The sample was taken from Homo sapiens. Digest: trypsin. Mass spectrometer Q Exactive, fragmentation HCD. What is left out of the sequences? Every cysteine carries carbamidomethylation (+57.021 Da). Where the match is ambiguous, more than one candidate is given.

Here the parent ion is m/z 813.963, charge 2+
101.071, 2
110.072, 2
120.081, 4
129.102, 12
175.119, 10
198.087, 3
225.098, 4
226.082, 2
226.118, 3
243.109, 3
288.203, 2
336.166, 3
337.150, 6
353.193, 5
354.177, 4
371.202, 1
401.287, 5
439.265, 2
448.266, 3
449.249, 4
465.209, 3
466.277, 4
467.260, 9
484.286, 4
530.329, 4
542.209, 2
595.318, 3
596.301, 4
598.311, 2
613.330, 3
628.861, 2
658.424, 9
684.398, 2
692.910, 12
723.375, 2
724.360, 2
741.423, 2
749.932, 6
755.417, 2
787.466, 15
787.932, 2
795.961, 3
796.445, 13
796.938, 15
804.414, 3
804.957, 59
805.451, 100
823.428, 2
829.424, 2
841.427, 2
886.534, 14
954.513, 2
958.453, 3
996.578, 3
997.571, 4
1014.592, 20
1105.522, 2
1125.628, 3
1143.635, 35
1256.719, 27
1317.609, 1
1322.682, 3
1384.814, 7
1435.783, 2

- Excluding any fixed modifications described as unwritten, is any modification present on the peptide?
  No, none to report.

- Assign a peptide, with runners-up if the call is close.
  QNKLEQVEKELLR
Assignment confidence: almost certain, 99%
Alternatives: nothing close

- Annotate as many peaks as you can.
  - 175.119: y1
- 288.203: y2
- 401.287: y3
- 530.329: y4
- 658.424: y5
- 787.466: y6
- 886.534: y7
- 1014.592: y8
- 1143.635: y9
- 1256.719: y10
- 628.861: y10^2+
- 1384.814: y11
- 692.910: y11^2+
- 749.932: y12^2+
- 243.109: b2
- 371.202: b3
- 484.286: b4
- 613.330: b5
- 996.578: y8-H2O
- 997.571: y8-NH3
- 1125.628: y9-H2O
- 684.398: y11-NH3^2+
- 741.423: y12-NH3^2+
- 225.098: b2-H2O
- 226.082: b2-NH3
- 353.193: b3-H2O
- 354.177: b3-NH3
- 466.277: b4-H2O
- 467.260: b4-NH3
- 595.318: b5-H2O
- 596.301: b5-NH3
- 723.375: b6-H2O
- 724.360: b6-NH3
- 823.428: b7-NH3
- 1322.682: b11-NH3
- 1435.783: b12-NH3
- 101.071: a1
- 804.957: precursor-H2O^2+
- 805.451: precursor-NH3^2+

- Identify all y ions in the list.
  y1, y2, y3, y4, y5, y6, y7, y8, y9, y10, y11 and y12.

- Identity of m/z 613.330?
  m/z 613.330 represents b5, namely the first 5 residues (QNKLE), charge 1+.

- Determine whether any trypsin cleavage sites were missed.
  2; cleavage was missed after K3 and K9.

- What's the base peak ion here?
  At m/z 805.451: precursor-NH3^2+, corresponding to the whole peptide after loss of ammonia.